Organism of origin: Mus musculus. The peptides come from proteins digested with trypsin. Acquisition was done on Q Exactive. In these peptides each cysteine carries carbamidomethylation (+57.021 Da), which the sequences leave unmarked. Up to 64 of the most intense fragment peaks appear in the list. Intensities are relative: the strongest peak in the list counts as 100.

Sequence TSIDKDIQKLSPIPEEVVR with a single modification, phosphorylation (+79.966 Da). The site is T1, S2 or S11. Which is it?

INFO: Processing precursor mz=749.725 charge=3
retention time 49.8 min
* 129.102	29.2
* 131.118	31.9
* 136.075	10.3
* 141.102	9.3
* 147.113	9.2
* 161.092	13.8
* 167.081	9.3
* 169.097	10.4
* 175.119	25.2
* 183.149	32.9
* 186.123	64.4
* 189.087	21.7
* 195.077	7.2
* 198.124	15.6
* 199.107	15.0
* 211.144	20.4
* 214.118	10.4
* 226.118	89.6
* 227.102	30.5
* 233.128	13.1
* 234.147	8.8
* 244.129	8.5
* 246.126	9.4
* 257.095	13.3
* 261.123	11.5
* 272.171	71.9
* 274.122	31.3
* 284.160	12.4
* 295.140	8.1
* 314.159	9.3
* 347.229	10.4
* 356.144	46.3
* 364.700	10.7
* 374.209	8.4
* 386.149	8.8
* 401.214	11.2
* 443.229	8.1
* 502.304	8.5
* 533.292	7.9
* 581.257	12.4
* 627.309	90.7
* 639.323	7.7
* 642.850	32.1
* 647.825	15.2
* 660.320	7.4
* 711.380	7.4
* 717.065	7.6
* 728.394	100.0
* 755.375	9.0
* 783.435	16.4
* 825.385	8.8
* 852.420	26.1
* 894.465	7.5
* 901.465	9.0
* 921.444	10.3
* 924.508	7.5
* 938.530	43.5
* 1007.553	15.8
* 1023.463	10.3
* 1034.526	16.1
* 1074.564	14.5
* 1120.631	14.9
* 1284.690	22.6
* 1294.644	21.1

b2 at 189.087, b6 at 660.320 and b8 at 901.465 can be explained by S11 but not by S2. S11 fits b2 at 189.087, b6 at 660.320 and b8 at 901.465; the alternative, T1, fails to. The modification is located at S11, i.e. TSIDKDIQKLS[Phospho]PIPEEVVR.

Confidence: confident
Assignments: 175.119 y1 +R, 728.394 y6, 364.700 y6++, 938.530 y8 +PI, 189.087 b2 +TS, 660.320 b6, 901.465 b8 +IQ, 1007.553 y9-H3PO4, 1120.631 y10-H3PO4, 924.508 y16-H3PO4++, 284.160 b3-H2O, 161.092 a2, 717.065 precursor-H3PO4+++, 356.144 internal PEE